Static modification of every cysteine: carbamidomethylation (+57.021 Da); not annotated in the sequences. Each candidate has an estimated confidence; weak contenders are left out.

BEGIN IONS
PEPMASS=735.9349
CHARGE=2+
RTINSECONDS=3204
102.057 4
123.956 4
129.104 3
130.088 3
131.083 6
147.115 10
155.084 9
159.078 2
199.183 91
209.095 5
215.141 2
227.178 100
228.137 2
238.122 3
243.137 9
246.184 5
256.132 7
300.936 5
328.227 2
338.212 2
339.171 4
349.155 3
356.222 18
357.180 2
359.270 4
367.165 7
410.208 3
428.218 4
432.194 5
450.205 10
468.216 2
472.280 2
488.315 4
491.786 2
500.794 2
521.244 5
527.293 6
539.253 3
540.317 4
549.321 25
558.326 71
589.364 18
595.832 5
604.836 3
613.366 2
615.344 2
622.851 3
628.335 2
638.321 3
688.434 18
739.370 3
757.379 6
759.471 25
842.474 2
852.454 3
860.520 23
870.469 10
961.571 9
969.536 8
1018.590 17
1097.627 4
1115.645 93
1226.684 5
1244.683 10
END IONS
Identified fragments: 102.057 = E immonium; 129.104 = y1-H2O; 130.088 = y1-NH3; 131.083 = int GT-CO; 147.115 = y1; 155.084 = int PG; 159.078 = int GT; 199.183 = a2; 215.141 = int LE-CO; 227.178 = b2; 238.122 = int PGT-H2O; 243.137 = int LE; 246.184 = y2; 256.132 = int PGT; 328.227 = a3; 338.212 = b3-H2O; 356.222 = b3; 357.180 = int PGTT; 359.270 = y3; 428.218 = int PGTTA; 472.280 = y9-H2O²⁺; 488.315 = y4; 500.794 = y10-H2O²⁺; 527.293 = int PGTTAV; 549.321 = y11-H2O²⁺; 558.326 = y11²⁺; 589.364 = y5; 622.851 = y12²⁺; 688.434 = y6; 759.471 = y7; 860.520 = y8; 961.571 = y9; 1018.590 = y10; 1097.627 = y11-H2O; 1115.645 = y11; 1226.684 = y12-H2O; 1244.683 = y12
Ranking:
  LLEPGTTAVTELVK | 99%
PTMs: none
Formula: C66H115N15O22
Calculated mass: 1469.8341 Da
Precursor error: +14.4 ppm
Bond coverage: 12 of 13
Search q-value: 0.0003
Protein: Fructose-1,6-bisphosphate aldolase, class II (fba, A0A2R7ZQQ4)
Residues: 264-277
Observed mass: 1469.855 Da
Stretches of unproven order: none

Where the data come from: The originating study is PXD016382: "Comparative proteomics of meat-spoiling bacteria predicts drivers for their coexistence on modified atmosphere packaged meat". Digest: trypsin. Instrument: Q Exactive HF-X; fragmentation: HCD.